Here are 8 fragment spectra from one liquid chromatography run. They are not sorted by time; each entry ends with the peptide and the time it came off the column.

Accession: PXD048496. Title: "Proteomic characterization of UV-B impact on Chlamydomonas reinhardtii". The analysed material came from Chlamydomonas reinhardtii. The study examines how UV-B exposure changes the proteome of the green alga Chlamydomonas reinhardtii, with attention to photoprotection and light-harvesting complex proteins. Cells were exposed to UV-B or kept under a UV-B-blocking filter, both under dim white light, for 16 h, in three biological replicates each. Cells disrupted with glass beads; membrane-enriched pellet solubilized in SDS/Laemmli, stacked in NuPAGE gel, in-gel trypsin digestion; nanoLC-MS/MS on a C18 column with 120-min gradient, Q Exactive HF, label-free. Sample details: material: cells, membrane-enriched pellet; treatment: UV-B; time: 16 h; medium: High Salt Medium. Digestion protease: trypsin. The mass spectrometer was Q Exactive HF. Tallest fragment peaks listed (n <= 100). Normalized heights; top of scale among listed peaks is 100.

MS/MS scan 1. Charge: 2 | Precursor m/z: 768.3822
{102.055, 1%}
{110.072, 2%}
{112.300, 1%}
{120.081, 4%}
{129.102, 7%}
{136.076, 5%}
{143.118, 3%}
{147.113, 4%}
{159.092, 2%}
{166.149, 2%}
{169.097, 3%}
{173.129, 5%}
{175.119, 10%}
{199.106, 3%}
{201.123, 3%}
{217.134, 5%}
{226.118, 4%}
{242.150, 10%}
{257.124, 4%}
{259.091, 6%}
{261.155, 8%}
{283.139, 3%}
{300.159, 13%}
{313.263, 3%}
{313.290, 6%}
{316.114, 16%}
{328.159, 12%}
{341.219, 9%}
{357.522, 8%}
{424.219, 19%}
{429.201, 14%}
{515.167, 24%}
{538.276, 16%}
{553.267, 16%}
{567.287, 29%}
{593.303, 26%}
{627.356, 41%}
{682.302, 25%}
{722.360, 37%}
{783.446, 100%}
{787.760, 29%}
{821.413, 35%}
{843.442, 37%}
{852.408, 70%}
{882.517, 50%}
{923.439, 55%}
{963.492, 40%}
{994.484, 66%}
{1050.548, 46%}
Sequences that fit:
1) IGEELAAGIEEYGGK, probability 0.99
Annotated peaks:
147.113,y1
261.155,y3
424.219,y4
553.267,y5
682.302,y6
852.408,y8
923.439,y9
994.484,y10
300.159,b3
429.201,b4
129.102,y1-18
143.118,a2
242.150,internal AGI
316.114,internal GEE
102.055,Imm-E
136.076,Imm-Y
Eluted at 45.6 min

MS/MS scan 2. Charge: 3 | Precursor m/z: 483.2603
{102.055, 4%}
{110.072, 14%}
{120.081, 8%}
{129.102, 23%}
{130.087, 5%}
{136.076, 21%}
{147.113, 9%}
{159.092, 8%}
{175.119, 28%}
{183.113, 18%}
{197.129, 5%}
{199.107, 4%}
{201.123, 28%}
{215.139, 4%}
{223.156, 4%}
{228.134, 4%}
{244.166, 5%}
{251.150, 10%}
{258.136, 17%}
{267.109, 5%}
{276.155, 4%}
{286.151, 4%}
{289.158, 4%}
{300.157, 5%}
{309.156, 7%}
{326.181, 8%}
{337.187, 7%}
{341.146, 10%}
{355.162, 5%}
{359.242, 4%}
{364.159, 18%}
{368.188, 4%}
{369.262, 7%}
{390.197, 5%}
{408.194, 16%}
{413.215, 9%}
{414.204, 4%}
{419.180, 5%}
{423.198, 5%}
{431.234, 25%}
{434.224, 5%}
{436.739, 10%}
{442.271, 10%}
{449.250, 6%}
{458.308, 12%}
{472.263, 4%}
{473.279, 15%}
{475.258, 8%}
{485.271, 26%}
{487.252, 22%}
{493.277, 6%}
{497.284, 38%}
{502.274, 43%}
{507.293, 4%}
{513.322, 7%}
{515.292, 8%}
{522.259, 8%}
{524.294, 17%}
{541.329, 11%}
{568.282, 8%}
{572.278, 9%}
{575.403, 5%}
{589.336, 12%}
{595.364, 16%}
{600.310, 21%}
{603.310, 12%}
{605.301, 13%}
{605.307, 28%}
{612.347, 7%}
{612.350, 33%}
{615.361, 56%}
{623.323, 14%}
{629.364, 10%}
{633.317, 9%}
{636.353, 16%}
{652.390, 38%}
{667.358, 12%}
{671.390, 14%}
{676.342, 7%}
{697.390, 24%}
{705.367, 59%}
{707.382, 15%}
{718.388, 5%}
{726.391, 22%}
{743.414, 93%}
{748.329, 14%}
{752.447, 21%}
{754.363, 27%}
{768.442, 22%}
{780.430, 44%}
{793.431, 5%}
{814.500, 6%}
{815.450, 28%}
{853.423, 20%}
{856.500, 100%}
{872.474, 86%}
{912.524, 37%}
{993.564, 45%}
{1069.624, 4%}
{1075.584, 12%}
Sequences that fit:
1) EVPEHLQLAQQR, probability 0.99
Annotated peaks:
175.119,y1
431.234,y3
502.274,y4
615.361,y5
743.414,y6
856.500,y7
993.564,y8
497.284,y8^2
705.367,b6
286.151,y2-17
414.204,y3-17
726.391,y6-17
102.055,a1
201.123,a2
364.159,internal PEH
605.307,internal PEHLQ
718.388,internal PEHLQL
110.072,Imm-H
Eluted at 14.9 min

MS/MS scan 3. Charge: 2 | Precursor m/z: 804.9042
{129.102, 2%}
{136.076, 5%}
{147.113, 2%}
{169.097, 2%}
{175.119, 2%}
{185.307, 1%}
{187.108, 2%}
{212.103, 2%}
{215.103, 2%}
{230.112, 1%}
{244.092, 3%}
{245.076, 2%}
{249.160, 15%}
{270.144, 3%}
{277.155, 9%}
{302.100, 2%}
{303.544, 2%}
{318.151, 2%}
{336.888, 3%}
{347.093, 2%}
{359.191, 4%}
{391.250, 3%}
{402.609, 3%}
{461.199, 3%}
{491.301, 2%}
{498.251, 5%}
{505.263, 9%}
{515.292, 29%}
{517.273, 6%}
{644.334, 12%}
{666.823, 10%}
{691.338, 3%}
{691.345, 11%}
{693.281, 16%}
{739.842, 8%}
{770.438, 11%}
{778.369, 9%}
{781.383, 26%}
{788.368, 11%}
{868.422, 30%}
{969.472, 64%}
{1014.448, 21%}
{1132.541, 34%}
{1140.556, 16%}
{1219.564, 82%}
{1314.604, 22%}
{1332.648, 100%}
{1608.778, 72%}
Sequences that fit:
1) YILSYTSHEPATAR, probability 0.99
Annotated peaks:
175.119,y1
515.292,y5
644.334,y6
781.383,y7
868.422,y8
969.472,y9
1132.541,y10
1219.564,y11
1332.648,y12
666.823,y12^2
277.155,b2
249.160,a2
169.097,internal PA
270.144,internal PAT
136.076,Imm-Y
Eluted at 18.3 min

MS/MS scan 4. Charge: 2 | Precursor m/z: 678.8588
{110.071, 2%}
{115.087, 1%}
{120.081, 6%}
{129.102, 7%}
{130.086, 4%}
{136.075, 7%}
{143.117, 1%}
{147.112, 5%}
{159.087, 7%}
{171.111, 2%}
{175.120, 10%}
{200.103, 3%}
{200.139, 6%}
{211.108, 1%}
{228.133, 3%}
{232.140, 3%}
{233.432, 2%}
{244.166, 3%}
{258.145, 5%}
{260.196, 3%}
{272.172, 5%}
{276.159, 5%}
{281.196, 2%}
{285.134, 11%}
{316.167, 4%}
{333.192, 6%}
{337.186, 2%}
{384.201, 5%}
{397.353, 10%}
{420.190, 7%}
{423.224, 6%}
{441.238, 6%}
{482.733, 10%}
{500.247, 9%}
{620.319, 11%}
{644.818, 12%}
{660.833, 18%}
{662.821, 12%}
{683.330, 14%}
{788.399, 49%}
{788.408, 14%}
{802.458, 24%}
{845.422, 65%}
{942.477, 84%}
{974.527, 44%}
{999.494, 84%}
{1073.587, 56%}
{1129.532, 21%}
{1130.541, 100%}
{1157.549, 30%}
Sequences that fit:
1) LLMGPGPANAYPR, probability 0.99
Annotated peaks:
175.120,y1
272.172,y2
620.319,y5
788.408,y7
845.422,y8
423.224,y8^2
942.477,y9
999.494,y10
500.247,y10^2
1130.541,y11
420.190,internal ANAY
136.075,Imm-Y
Eluted at 31.1 min

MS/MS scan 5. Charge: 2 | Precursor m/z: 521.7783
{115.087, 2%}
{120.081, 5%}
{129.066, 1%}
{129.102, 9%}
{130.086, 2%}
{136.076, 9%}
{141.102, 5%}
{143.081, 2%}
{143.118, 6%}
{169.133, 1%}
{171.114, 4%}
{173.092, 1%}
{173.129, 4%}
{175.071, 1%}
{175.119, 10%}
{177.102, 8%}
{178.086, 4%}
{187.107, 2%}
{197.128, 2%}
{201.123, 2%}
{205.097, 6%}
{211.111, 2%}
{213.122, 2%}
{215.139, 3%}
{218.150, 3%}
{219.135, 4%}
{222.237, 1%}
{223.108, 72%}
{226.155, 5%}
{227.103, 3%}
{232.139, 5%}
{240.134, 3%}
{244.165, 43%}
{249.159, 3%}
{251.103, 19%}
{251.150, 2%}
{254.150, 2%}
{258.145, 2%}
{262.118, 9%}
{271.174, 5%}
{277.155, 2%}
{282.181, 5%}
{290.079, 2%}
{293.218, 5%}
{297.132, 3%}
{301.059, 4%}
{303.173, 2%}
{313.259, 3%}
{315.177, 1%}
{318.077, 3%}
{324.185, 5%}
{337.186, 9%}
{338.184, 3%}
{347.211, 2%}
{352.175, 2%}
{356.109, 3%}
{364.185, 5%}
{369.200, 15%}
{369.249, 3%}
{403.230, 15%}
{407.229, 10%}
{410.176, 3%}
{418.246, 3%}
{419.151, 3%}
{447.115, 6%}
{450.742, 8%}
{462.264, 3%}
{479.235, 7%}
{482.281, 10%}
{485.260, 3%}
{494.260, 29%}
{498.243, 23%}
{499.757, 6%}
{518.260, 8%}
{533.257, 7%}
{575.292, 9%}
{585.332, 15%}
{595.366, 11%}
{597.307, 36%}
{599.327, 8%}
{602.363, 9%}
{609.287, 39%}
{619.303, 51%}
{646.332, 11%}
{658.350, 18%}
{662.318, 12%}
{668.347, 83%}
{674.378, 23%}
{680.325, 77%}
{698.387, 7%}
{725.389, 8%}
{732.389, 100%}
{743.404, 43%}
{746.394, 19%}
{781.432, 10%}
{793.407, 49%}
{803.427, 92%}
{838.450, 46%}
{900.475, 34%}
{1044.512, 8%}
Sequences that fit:
1) GFGLAVEHGR, probability 0.90
Annotated peaks:
175.119,y1
232.139,y2
369.200,y3
498.243,y4
597.307,y5
668.347,y6
781.432,y7
838.450,y8
205.097,b2
262.118,b3
352.175,y3-17
793.407,b8-18
177.102,a2
120.081,Imm-F
Eluted at 15.9 min

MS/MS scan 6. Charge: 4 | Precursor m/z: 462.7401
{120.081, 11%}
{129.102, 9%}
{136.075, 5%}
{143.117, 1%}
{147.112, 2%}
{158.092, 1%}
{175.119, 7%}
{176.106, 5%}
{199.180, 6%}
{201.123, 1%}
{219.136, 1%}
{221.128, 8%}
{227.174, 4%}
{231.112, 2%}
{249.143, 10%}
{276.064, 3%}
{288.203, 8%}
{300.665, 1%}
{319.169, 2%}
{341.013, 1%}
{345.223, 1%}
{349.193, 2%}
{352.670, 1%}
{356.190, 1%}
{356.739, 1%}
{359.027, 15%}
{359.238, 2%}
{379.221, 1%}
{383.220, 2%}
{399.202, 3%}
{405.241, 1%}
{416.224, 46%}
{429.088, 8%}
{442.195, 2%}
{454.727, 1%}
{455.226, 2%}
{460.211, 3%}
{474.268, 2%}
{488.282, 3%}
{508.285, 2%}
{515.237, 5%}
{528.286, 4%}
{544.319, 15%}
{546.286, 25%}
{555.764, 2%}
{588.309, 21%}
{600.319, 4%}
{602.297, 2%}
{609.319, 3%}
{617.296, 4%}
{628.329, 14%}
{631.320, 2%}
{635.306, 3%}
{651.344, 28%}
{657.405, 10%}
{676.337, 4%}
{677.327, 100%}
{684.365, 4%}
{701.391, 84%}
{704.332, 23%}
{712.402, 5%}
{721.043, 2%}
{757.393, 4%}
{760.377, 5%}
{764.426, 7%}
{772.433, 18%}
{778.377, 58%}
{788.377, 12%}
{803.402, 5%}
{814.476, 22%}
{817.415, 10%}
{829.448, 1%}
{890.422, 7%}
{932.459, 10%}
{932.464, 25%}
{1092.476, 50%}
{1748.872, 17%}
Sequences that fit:
1) VSDRTPFIC[Carbamidomethyl]DLKPSGR, probability 0.99
Annotated peaks:
175.119,y1
319.169,y3
416.224,y4
544.319,y5
657.405,y6
772.433,y7
932.464,y8
1748.872,y15
803.402,b7
158.092,y1-17
399.202,y4-17
120.081,Imm-F
Eluted at 24.3 min

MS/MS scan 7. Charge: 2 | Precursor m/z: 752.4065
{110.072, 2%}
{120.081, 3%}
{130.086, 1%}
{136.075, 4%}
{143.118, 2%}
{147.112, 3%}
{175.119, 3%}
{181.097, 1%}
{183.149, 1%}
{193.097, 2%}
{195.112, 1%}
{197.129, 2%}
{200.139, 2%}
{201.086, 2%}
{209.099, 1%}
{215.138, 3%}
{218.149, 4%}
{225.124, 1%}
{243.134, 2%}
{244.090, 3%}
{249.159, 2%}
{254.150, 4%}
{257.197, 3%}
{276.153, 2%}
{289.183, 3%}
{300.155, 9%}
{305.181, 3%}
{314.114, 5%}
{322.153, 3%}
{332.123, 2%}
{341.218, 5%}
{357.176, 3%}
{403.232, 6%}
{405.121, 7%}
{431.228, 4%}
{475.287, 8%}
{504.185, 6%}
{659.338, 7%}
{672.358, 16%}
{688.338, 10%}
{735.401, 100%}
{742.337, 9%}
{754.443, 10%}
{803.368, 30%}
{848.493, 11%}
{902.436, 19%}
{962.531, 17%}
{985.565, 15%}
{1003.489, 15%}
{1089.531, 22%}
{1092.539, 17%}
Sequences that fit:
1) VAELENLPYGLSAK, probability 0.99
Annotated peaks:
147.112,y1
218.149,y2
305.181,y3
475.287,y5
735.401,y7
848.493,y8
962.531,y9
300.155,b3
130.086,y1-17
200.139,y2-18
143.118,a2
357.176,internal LEN
431.228,internal LPYG
136.075,Imm-Y
Eluted at 51.4 min

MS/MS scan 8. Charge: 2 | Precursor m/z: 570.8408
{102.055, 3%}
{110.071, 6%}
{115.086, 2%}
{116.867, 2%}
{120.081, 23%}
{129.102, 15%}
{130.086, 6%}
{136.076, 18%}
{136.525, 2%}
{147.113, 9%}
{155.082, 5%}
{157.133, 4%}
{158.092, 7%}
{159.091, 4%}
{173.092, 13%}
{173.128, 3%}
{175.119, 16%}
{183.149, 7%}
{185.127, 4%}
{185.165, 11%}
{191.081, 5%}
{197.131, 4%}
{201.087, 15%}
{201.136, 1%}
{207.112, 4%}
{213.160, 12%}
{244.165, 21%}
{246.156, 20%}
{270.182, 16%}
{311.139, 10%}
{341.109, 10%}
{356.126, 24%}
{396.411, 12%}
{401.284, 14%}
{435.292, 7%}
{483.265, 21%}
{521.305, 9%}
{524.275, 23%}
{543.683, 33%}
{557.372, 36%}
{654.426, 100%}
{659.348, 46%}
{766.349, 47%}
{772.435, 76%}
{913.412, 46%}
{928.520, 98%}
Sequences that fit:
1) VLGVLGQLDAR, probability 0.99
Annotated peaks:
175.119,y1
246.156,y2
659.348,y6
772.435,y7
928.520,y9
521.305,y10^2
213.160,b2
270.182,b3
158.092,y1-17
185.165,a2
Eluted at 48.1 min